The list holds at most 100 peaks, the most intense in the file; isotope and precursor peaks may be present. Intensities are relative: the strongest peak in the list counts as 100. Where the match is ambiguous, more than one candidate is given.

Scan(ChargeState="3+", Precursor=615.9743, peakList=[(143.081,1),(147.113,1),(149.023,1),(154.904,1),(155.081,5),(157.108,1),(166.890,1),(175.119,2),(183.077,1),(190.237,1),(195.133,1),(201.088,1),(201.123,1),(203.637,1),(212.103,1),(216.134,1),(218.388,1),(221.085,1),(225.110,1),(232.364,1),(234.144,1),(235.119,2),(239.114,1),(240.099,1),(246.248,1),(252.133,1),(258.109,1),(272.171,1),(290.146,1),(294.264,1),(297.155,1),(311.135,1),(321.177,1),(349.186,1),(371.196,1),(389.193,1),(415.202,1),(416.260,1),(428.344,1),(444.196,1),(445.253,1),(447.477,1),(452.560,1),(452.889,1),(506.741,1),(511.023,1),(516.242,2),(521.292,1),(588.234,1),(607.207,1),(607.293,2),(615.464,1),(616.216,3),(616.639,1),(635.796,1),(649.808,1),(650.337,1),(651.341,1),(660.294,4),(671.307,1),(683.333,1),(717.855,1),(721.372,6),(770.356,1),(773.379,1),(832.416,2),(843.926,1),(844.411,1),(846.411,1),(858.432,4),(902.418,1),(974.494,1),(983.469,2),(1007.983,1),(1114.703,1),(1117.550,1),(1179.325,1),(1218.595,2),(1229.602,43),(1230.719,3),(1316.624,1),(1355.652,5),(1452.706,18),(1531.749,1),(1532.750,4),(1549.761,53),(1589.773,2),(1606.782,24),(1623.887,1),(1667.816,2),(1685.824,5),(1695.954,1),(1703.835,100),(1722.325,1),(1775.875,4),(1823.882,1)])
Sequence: AAPGPPHTSTAHAESLSSK, probability 99%
Chemical formula: C78H124N24O28
Bonds covered: 14 of 18
Order taken from the database: S9-A11, S15-L16
Annotation: 143.081 b2, 147.113 y1, 155.081 internal PG, 183.077 internal AE-H2O, 201.088 internal AE, 201.123 internal SL, 216.134 y2-H2O, 234.144 y2, 235.119 internal PH, 239.114 internal HT, 252.133 internal PGP, 297.155 b4, 321.177 y3, 349.186 internal PGPP, 389.193 internal GPPH, 521.292 y5, 650.337 y6, 717.855 y14-H2O^2, 721.372 y7, 858.432 y8, 1117.550 y11, 1218.595 y12, 1355.652 y13, 1452.706 y14, 1531.749 y15-H2O, 1549.761 y15, 1606.782 y16, 1685.824 y17-H2O, 1703.835 y17

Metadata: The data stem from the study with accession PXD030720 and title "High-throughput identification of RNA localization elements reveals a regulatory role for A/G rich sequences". The origin of the sample is Mus musculus. Experimental condition: material: RNA pull-down eluate from differentiated neuronal cell lysate; extract: desthiobiotinylated RNA affinity purification. The proteins underwent trypsin digestion. The mass spectrometer was Q Exactive HF. Multiply charged fragments may be listed at their singly charged m/z, since the data were charge-deconvoluted.